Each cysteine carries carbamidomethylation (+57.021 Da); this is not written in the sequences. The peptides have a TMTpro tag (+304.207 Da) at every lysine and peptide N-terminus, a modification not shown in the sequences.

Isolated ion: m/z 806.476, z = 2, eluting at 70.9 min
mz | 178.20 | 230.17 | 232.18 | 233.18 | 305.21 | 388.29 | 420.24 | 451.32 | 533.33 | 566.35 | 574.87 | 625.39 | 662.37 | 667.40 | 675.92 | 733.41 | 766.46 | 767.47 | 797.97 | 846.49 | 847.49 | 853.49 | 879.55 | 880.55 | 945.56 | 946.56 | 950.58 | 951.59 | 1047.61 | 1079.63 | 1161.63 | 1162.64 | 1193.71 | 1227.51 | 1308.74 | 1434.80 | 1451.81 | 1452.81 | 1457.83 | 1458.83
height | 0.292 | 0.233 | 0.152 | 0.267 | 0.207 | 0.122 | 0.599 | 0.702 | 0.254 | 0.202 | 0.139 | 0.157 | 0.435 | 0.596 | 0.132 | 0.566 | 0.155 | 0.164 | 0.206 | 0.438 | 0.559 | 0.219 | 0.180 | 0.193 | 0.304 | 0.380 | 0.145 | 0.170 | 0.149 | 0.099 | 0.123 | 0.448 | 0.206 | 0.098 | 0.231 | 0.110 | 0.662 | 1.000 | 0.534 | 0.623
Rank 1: DLEALVTDK
Certainty: high, 99%
Share of listed intensity explained: 43%
Cleavages seen: 8 of 8
Source protein: Phosphoglucomutase-like protein 5 (Pgm5, Q8BZF8)
Protein positions: 449-457
Species: Mus musculus
Neutral mass: 1610.937 Da
Order taken from the database: none
Peak annotations:
m/z 305.21: tag ion
m/z 420.24: b1
m/z 451.32: y1
m/z 533.33: b2
m/z 566.35: y2
m/z 662.37: b3
m/z 667.40: y3
m/z 733.41: b4
m/z 766.46: y4
m/z 846.49: b5
m/z 879.55: y5
m/z 880.55: y5 isotope
m/z 945.56: b6
m/z 950.58: y6
m/z 951.59: y6 isotope
m/z 1079.63: y7
m/z 1161.63: b8

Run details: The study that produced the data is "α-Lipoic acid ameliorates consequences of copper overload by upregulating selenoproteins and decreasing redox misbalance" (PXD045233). This sample is of Mus musculus origin. Peptides were produced with trypsin as the protease. Method used for fragmentation: HCD.